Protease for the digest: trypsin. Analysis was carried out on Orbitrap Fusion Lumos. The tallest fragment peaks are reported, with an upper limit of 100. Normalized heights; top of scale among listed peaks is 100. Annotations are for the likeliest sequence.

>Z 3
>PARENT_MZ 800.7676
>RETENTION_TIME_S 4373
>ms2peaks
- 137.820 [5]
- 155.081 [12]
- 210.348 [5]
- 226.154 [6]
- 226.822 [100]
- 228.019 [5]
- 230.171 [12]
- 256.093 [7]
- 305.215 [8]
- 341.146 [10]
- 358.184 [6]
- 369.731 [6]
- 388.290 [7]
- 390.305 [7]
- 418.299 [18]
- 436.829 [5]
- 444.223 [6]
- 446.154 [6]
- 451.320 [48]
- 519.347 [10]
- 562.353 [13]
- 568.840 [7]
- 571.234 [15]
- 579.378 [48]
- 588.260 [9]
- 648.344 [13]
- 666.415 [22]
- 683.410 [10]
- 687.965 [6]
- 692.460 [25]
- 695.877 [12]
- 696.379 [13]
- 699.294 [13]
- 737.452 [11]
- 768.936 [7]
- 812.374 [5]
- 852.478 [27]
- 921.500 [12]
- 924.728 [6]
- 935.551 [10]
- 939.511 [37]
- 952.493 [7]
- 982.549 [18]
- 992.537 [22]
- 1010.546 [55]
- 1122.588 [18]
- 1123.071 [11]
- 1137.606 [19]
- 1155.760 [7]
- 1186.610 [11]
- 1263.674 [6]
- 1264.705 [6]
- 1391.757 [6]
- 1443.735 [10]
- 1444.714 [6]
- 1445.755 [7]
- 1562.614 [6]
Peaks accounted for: 155.081 [int. PG], 305.215 [intact tag], 390.305 [a1], 418.299 [b1], 446.154 [int. SDDQ], 451.320 [y1], 519.347 [b2], 562.353 [y2-NH3], 571.234 [int. PGVSDD], 579.378 [y2], 666.415 [b3], 692.460 [y3], 695.877 [y10^2], 696.379 [y10^2 M+1], 737.452 [b4], 852.478 [b5], 921.500 [b6-H2O], 935.551 [y5], 939.511 [b6], 982.549 [a7], 992.537 [b7-H2O], 1010.546 [b7], 1137.606 [y7]
Potential peptides:
#1 [TMTpro]-LTFADSAPGVSDDQLQK[TMTpro], 0.99
Theoretical neutral mass: 2399.2829 Da; Precursor error: -0.8 ppm; Explained intensity: 57%; Backbone bonds with an ion: 12 of 16; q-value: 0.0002; Measured neutral mass: 2399.281 Da; Order not shown by the fragments: P8-V10, S11-D12, D13-Q14